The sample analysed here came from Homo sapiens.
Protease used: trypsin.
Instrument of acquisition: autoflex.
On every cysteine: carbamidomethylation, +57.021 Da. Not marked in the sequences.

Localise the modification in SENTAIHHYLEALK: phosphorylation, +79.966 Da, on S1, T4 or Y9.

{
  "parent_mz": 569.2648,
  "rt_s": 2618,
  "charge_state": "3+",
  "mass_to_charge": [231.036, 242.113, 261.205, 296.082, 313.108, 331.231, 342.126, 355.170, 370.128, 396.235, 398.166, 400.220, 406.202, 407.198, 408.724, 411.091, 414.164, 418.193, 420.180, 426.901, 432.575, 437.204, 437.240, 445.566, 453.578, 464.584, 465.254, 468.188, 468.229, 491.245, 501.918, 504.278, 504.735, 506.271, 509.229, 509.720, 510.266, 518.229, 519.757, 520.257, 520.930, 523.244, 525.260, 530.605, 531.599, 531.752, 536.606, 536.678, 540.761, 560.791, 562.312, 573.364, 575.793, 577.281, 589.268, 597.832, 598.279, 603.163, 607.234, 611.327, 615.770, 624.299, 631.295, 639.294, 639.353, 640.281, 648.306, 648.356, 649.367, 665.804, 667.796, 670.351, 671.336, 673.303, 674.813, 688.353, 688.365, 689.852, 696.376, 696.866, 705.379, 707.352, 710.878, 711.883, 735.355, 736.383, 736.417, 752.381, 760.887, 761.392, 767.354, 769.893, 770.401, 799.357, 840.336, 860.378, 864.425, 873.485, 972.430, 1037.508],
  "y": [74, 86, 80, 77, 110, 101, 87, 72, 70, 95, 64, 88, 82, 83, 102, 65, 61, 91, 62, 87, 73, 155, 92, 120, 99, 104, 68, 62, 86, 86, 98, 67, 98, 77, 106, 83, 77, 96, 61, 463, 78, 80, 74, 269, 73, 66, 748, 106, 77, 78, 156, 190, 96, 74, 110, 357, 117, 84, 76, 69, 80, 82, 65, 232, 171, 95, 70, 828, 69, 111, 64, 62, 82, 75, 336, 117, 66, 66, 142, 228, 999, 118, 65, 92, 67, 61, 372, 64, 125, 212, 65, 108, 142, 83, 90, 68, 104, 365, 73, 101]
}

S(+79.97)ENTAIHHYLEALK, with S1 as the site. Ion evidence (y11(2+) at 648.356, y12(2+) at 705.379 and y13(2+) at 769.893) fits S1, not T4. Putting the modification on S1 matches y11(2+) at 648.356, y12(2+) at 705.379 and y6 at 736.417; putting it on Y9 does not.

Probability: 95%
Fragment assignments:
313.108	b3-H3PO4
331.231	y3
400.220	int NTAI
411.091	b3
414.164	b4-H3PO4
432.575	y11(3+)
437.240	y7(2+)
518.229	b9-H3PO4(2+)
536.606	precursor-H3PO4(3+)
562.312	y9(2+)
573.364	y5
597.832	y10(2+)
598.279	b6-H3PO4
639.294	b11-H3PO4(2+)
639.353	y11-H2O(2+)
648.356	y11(2+)
674.813	b12-H3PO4(2+)
696.376	y12-H2O(2+)
696.866	y12-NH3(2+)
705.379	y12(2+)
735.355	b7-H3PO4
736.417	y6
760.887	y13-H2O(2+)
761.392	y13-NH3(2+)
769.893	y13(2+)
770.401	y13(2+) M+1
873.485	y7